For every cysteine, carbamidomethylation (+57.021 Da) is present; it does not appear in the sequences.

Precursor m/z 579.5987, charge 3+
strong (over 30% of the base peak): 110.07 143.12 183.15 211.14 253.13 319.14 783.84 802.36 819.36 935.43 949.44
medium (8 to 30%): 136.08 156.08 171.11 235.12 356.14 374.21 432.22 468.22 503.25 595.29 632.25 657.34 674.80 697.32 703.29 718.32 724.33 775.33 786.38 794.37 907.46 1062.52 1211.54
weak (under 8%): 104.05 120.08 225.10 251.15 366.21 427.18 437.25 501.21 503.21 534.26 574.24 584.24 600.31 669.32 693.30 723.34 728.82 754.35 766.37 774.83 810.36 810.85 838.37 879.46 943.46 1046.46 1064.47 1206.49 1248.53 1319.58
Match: VAMSHFEPNEYIHY
Probability: 0.99
Lower-ranked matches: n/a
Modified residues: none
Monoisotopic mass: 1735.7664 Da
Taxon: Homo sapiens
Precursor neutral mass: 1735.774 Da
Marked peaks: imm M = 104.05; imm H = 110.07; imm F = 120.08; imm Y = 136.08; a2 = 143.12; b2 = 171.11; SH internal = 225.10; IH internal = 251.15; y2 = 319.14; MSH internal = 356.14; AMSH internal = 427.18; y3 = 432.22; y7(2+) = 468.22; SHFE internal = 501.21; MSHF internal = 503.21; y4 = 595.29; y10(2+) = 674.80; y11(2+) = 718.32; y5 = 724.33; PNEYIH internal = 754.35; y12-H2O(2+) = 774.83; y12-NH3(2+) = 775.33; y12(2+) = 783.84; b7 = 802.36; y13-H2O(2+) = 810.36; y13-NH3(2+) = 810.85; y13(2+) = 819.36; y6 = 838.37; y7 = 935.43; y8-H2O = 1046.46; y8 = 1064.47; y9 = 1211.54

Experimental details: Organism of origin: Homo sapiens. Experimental condition: clinical group: histologically normal; time: adult; material: heart; extract: basic reversed-phase peptide fractionation; method: basic reversed-phase fractionation, LTQ Orbitrap Velos; fraction: 08. Fragmentation was carried out by HCD.